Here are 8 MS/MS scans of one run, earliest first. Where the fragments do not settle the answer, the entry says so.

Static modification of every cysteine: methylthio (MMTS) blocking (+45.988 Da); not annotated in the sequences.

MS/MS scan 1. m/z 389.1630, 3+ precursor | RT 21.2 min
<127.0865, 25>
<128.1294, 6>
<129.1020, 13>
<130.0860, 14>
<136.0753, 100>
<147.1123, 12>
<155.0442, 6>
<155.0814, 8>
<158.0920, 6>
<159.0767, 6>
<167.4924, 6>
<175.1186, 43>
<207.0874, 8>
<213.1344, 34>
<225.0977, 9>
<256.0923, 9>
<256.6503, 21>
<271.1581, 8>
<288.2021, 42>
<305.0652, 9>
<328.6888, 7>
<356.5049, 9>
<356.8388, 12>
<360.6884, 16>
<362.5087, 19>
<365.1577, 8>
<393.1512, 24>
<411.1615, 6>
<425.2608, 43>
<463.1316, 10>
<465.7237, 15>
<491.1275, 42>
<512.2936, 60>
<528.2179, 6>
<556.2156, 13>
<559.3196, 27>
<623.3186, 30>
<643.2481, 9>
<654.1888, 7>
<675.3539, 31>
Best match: HS(+79.97)GEYSHLR - firm, 98%
Ion assignments:
<127.0865, 25> "?"
<128.1294, 6> "?"
<129.1020, 13> "?"
<130.0860, 14> "?"
<136.0753, 100> "Y immonium"
<147.1123, 12> "?"
<155.0442, 6> "?"
<155.0814, 8> "?"
<158.0920, 6> "y1-NH3"
<159.0767, 6> "?"
<167.4924, 6> "?"
<175.1186, 43> "y1"
<207.0874, 8> "b2-H3PO4"
<213.1344, 34> "y3++"
<225.0977, 9> "int SH"
<256.0923, 9> "?"
<256.6503, 21> "y4++"
<271.1581, 8> "?"
<288.2021, 42> "y2"
<305.0652, 9> "b2"
<328.6888, 7> "?"
<356.5049, 9> "p-H3PO4+++"
<356.8388, 12> "p-H3PO4+++ isotope"
<360.6884, 16> "?"
<362.5087, 19> "?"
<365.1577, 8> "?"
<393.1512, 24> "b4-H3PO4"
<411.1615, 6> "?"
<425.2608, 43> "y3"
<463.1316, 10> "a4"
<465.7237, 15> "y8-H3PO4++"
<491.1275, 42> "b4"
<512.2936, 60> "y4"
<528.2179, 6> "?"
<556.2156, 13> "b5-H3PO4"
<559.3196, 27> "?"
<623.3186, 30> "?"
<643.2481, 9> "b6-H3PO4"
<654.1888, 7> "b5"
<675.3539, 31> "y5"

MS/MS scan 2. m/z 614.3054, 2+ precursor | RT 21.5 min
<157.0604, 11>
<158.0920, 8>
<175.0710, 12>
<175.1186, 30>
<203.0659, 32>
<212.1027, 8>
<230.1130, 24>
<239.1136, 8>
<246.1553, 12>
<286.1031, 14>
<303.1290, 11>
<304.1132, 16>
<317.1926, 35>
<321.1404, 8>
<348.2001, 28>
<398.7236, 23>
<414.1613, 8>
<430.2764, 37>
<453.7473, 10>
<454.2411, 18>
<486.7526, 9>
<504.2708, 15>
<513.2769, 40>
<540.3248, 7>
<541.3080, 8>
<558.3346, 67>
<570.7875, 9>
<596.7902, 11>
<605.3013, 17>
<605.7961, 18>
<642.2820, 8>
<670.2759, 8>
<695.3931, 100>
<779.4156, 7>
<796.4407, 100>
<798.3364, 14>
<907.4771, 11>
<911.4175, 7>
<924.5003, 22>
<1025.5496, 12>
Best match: SDTQTHQIAAR - firm, 99%
Ion assignments:
<157.0604, 11> "?"
<158.0920, 8> "y1-NH3"
<175.0710, 12> "a2"
<175.1186, 30> "y1"
<203.0659, 32> "b2"
<212.1027, 8> "int TQ-H2O"
<230.1130, 24> "int TQ"
<239.1136, 8> "int TH"
<246.1553, 12> "y2"
<286.1031, 14> "b3-H2O"
<303.1290, 11> "?"
<304.1132, 16> "b3"
<317.1926, 35> "y3"
<321.1404, 8> "?"
<348.2001, 28> "y6++"
<398.7236, 23> "y7++"
<414.1613, 8> "b4-H2O"
<430.2764, 37> "y4"
<453.7473, 10> "y8-H2O++"
<454.2411, 18> "y8-NH3++"
<486.7526, 9> "?"
<504.2708, 15> "y9-H2O++"
<513.2769, 40> "y9++"
<540.3248, 7> "?"
<541.3080, 8> "y5-NH3"
<558.3346, 67> "y5"
<570.7875, 9> "y10++"
<596.7902, 11> "?"
<605.3013, 17> "p-H2O++"
<605.7961, 18> "p-NH3++"
<642.2820, 8> "a6"
<670.2759, 8> "b6"
<695.3931, 100> "y6"
<779.4156, 7> "y7-NH3"
<796.4407, 100> "y7"
<798.3364, 14> "b7"
<907.4771, 11> "y8-NH3"
<911.4175, 7> "b8"
<924.5003, 22> "y8"
<1025.5496, 12> "y9"

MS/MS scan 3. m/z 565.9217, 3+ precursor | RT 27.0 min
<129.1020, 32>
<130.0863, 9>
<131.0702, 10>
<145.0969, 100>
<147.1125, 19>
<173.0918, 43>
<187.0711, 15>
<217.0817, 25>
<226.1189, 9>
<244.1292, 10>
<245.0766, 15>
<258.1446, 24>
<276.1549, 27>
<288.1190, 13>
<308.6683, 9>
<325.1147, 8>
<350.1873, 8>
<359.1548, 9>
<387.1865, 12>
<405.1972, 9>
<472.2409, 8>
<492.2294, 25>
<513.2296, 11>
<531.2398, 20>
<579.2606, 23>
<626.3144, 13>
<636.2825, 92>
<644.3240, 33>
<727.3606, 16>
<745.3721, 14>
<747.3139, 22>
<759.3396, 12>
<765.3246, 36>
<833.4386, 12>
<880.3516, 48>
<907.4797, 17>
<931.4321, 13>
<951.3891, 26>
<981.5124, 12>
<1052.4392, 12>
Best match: TADKDLTADEGSSEEK - firm, 99%
Ion assignments:
<129.1020, 32> "y1-H2O"
<130.0863, 9> "y1-NH3"
<131.0702, 10> "?"
<145.0969, 100> "a2"
<147.1125, 19> "y1"
<173.0918, 43> "b2"
<187.0711, 15> "int AD"
<217.0817, 25> "int SE"
<226.1189, 9> "?"
<244.1292, 10> "int DK"
<245.0766, 15> "int DE"
<258.1446, 24> "y2-H2O"
<276.1549, 27> "y2"
<288.1190, 13> "b3"
<308.6683, 9> "?"
<325.1147, 8> "?"
<350.1873, 8> "?"
<359.1548, 9> "int DKD"
<387.1865, 12> "y3-H2O"
<405.1972, 9> "y3"
<472.2409, 8> "int DKDL"
<492.2294, 25> "y4"
<513.2296, 11> "b5-H2O"
<531.2398, 20> "b5"
<579.2606, 23> "y5"
<626.3144, 13> "b6-H2O"
<636.2825, 92> "y6"
<644.3240, 33> "b6"
<727.3606, 16> "b7-H2O"
<745.3721, 14> "b7"
<747.3139, 22> "y7-H2O"
<759.3396, 12> "?"
<765.3246, 36> "y7"
<833.4386, 12> "?"
<880.3516, 48> "y8"
<907.4797, 17> "?"
<931.4321, 13> "b9"
<951.3891, 26> "y9"
<981.5124, 12> "?"
<1052.4392, 12> "y10"

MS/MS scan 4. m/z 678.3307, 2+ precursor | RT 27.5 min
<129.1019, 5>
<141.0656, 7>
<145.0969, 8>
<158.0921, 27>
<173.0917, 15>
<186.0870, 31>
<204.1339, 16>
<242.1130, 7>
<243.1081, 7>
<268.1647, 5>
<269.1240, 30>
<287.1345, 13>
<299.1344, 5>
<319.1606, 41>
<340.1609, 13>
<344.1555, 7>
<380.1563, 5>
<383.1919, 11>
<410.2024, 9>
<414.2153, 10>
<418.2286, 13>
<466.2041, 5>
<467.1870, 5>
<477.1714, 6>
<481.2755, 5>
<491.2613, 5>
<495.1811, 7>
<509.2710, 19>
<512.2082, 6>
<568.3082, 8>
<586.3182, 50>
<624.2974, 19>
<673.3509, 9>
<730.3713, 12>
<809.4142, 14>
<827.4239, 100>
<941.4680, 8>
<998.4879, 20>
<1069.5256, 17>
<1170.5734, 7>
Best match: NATAGNPGSPAVN(+0.98)GK - firm, 99%
Ion assignments:
<129.1019, 5> "y1-H2O"
<141.0656, 7> "?"
<145.0969, 8> "int AT-CO"
<158.0921, 27> "a2"
<173.0917, 15> "int AT"
<186.0870, 31> "b2"
<204.1339, 16> "y2"
<242.1130, 7> "int PGS"
<243.1081, 7> "int AGN"
<268.1647, 5> "int PAV"
<269.1240, 30> "b3-H2O"
<287.1345, 13> "b3"
<299.1344, 5> "?"
<319.1606, 41> "y3"
<340.1609, 13> "b4-H2O"
<344.1555, 7> "int TAGN"
<380.1563, 5> "?"
<383.1919, 11> "int PAVN(+0.98)"
<410.2024, 9> "int PGSPA"
<414.2153, 10> "y9++"
<418.2286, 13> "y4"
<466.2041, 5> "?"
<467.1870, 5> "?"
<477.1714, 6> "?"
<481.2755, 5> "?"
<491.2613, 5> "?"
<495.1811, 7> "?"
<509.2710, 19> "int PGSPAV"
<512.2082, 6> "b6-NH3"
<568.3082, 8> "?"
<586.3182, 50> "y6"
<624.2974, 19> "?"
<673.3509, 9> "y7"
<730.3713, 12> "y8"
<809.4142, 14> "y9-H2O"
<827.4239, 100> "y9"
<941.4680, 8> "y10"
<998.4879, 20> "y11"
<1069.5256, 17> "y12"
<1170.5734, 7> "y13"

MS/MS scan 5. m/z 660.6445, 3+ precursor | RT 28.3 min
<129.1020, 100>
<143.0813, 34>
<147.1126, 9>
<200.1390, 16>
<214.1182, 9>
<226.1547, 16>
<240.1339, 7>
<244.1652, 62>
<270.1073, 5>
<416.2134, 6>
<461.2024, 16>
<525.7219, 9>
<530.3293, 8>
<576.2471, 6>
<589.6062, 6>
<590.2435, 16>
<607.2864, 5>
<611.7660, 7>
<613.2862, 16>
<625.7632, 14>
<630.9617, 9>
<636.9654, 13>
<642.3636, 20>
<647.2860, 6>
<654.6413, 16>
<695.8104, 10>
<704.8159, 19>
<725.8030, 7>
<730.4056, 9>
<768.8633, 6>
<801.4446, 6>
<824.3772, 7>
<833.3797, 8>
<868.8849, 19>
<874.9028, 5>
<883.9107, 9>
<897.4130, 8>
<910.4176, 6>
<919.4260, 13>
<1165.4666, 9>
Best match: AAATEKPVDEEAAESAKPK with a calcium ion in place of two protons (+37.947 Da); the site is not settled - good, 90%
Ion assignments:
<129.1020, 100> "y1-H2O"
<143.0813, 34> "b2"
<147.1126, 9> "y1"
<200.1390, 16> "int AK"
<214.1182, 9> "b3"
<226.1547, 16> "y2-H2O"
<240.1339, 7> "?"
<244.1652, 62> "y2"
<270.1073, 5> "?"
<416.2134, 6> "int ESAK"
<461.2024, 16> "?"
<525.7219, 9> "b10++"
<530.3293, 8> "y5"
<576.2471, 6> "?"
<589.6062, 6> "y16+++"
<590.2435, 16> "b11++"
<607.2864, 5> "?"
<611.7660, 7> "?"
<613.2862, 16> "y17+++"
<625.7632, 14> "b12++"
<630.9617, 9> "?"
<636.9654, 13> "y18+++"
<642.3636, 20> "?"
<647.2860, 6> "y12-H2O++"
<654.6413, 16> "p-H2O+++"
<695.8104, 10> "y13-H2O++"
<704.8159, 19> "y13++"
<725.8030, 7> "b14++"
<730.4056, 9> "y7"
<768.8633, 6> "y14++"
<801.4446, 6> "y8"
<824.3772, 7> "y15-H2O++"
<833.3797, 8> "y15++"
<868.8849, 19> "b17++"
<874.9028, 5> "y16-H2O++"
<883.9107, 9> "y16++"
<897.4130, 8> "?"
<910.4176, 6> "y17-H2O++"
<919.4260, 13> "y17++"
<1165.4666, 9> "?"

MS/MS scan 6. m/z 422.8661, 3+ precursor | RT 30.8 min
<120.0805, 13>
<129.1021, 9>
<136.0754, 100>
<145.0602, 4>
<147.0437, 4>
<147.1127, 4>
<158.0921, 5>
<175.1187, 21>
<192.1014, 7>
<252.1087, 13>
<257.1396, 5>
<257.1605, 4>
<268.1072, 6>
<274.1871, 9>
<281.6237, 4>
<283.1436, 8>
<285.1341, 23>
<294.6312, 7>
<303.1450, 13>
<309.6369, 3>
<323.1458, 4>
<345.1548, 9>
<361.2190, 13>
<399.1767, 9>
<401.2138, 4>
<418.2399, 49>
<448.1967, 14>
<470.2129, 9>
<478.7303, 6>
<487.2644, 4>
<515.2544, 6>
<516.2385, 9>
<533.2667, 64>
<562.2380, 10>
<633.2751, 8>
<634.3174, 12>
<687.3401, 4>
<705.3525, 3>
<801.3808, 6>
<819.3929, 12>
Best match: YFHNATN(+0.98)GSVR - firm, 99%
Ion assignments:
<120.0805, 13> "F immonium"
<129.1021, 9> "?"
<136.0754, 100> "Y immonium"
<145.0602, 4> "int GS"
<147.0437, 4> "?"
<147.1127, 4> "?"
<158.0921, 5> "y1-NH3"
<175.1187, 21> "y1"
<192.1014, 7> "?"
<252.1087, 13> "int HN"
<257.1396, 5> "int FH-CO"
<257.1605, 4> "y2-NH3"
<268.1072, 6> "?"
<274.1871, 9> "y2"
<281.6237, 4> "b4++"
<283.1436, 8> "a2"
<285.1341, 23> "int FH"
<294.6312, 7> "?"
<303.1450, 13> "?"
<309.6369, 3> "?"
<323.1458, 4> "int HNA"
<345.1548, 9> "?"
<361.2190, 13> "y3"
<399.1767, 9> "int FHN"
<401.2138, 4> "y4-NH3"
<418.2399, 49> "y4"
<448.1967, 14> "b3"
<470.2129, 9> "y9-NH3++"
<478.7303, 6> "y9++"
<487.2644, 4> "?"
<515.2544, 6> "y5-H2O"
<516.2385, 9> "y5-NH3"
<533.2667, 64> "y5"
<562.2380, 10> "b4"
<633.2751, 8> "b5"
<634.3174, 12> "y6"
<687.3401, 4> "y7-H2O"
<705.3525, 3> "y7"
<801.3808, 6> "y8-H2O"
<819.3929, 12> "y8"

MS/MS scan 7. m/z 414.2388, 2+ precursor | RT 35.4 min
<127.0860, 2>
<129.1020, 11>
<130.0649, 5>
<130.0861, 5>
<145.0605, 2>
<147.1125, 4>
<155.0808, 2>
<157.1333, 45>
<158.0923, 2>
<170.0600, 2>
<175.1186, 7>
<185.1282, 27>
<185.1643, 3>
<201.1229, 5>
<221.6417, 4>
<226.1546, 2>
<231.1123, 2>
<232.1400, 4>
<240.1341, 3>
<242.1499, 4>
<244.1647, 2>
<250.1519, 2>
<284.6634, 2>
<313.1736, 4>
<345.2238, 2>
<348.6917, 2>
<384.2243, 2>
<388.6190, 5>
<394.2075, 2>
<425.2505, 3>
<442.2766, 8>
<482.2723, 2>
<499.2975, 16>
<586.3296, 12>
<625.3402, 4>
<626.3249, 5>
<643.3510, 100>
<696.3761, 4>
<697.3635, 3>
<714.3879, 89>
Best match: IAGSGPLGR - firm, 99%
Ion assignments:
<127.0860, 2> "int GP-CO"
<129.1020, 11> "?"
<130.0649, 5> "?"
<130.0861, 5> "?"
<145.0605, 2> "int GS"
<147.1125, 4> "?"
<155.0808, 2> "int GP"
<157.1333, 45> "a2"
<158.0923, 2> "y1-NH3"
<170.0600, 2> "?"
<175.1186, 7> "y1"
<185.1282, 27> "b2"
<185.1643, 3> "?"
<201.1229, 5> "?"
<221.6417, 4> "y4++"
<226.1546, 2> "?"
<231.1123, 2> "?"
<232.1400, 4> "y2"
<240.1341, 3> "?"
<242.1499, 4> "b3"
<244.1647, 2> "?"
<250.1519, 2> "y5++"
<284.6634, 2> "y6-H2O++"
<313.1736, 4> "y7-H2O++"
<345.2238, 2> "y3"
<348.6917, 2> "y8-H2O++"
<384.2243, 2> "?"
<388.6190, 5> "?"
<394.2075, 2> "?"
<425.2505, 3> "y4-NH3"
<442.2766, 8> "y4"
<482.2723, 2> "y5-NH3"
<499.2975, 16> "y5"
<586.3296, 12> "y6"
<625.3402, 4> "y7-H2O"
<626.3249, 5> "y7-NH3"
<643.3510, 100> "y7"
<696.3761, 4> "y8-H2O"
<697.3635, 3> "y8-NH3"
<714.3879, 89> "y8"

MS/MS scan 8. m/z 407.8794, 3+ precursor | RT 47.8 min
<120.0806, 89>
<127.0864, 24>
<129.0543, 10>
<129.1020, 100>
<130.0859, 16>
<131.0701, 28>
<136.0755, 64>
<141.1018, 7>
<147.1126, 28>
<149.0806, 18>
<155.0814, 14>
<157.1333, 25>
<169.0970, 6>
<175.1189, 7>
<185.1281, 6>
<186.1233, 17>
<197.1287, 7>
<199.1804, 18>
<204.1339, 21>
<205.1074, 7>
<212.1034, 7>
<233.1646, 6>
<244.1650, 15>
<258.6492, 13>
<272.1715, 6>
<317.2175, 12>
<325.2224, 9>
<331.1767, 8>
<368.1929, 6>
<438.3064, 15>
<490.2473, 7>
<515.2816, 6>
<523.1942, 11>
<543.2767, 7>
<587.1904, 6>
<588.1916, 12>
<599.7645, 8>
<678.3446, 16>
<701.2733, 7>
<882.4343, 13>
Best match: GKGPGFYS(-18.01)EIGK - tentative, 55%; GKGPGFYSE(-18.01)IGK - speculative, 35%
Ion assignments (top candidate):
<120.0806, 89> "F immonium"
<127.0864, 24> "int GP-CO"
<129.0543, 10> "?"
<129.1020, 100> "y1-H2O"
<130.0859, 16> "y1-NH3"
<131.0701, 28> "?"
<136.0755, 64> "Y immonium"
<141.1018, 7> "?"
<147.1126, 28> "y1"
<149.0806, 18> "?"
<155.0814, 14> "int GP"
<157.1333, 25> "?"
<169.0970, 6> "b2-NH3"
<175.1189, 7> "?"
<185.1281, 6> "?"
<186.1233, 17> "b2"
<197.1287, 7> "?"
<199.1804, 18> "?"
<204.1339, 21> "y2"
<205.1074, 7> "?"
<212.1034, 7> "int GPG"
<233.1646, 6> "?"
<244.1650, 15> "?"
<258.6492, 13> "?"
<272.1715, 6> "?"
<317.2175, 12> "y3"
<325.2224, 9> "?"
<331.1767, 8> "?"
<368.1929, 6> "?"
<438.3064, 15> "?"
<490.2473, 7> "y9++"
<515.2816, 6> "y5"
<523.1942, 11> "?"
<543.2767, 7> "?"
<587.1904, 6> "?"
<588.1916, 12> "?"
<599.7645, 8> "?"
<678.3446, 16> "y6"
<701.2733, 7> "?"
<882.4343, 13> "y8"

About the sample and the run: The sample derives from Marchantia polymorpha. Protein digestion was performed with trypsin. Mass spectrometer Orbitrap Exploris 480, fragmentation HCD.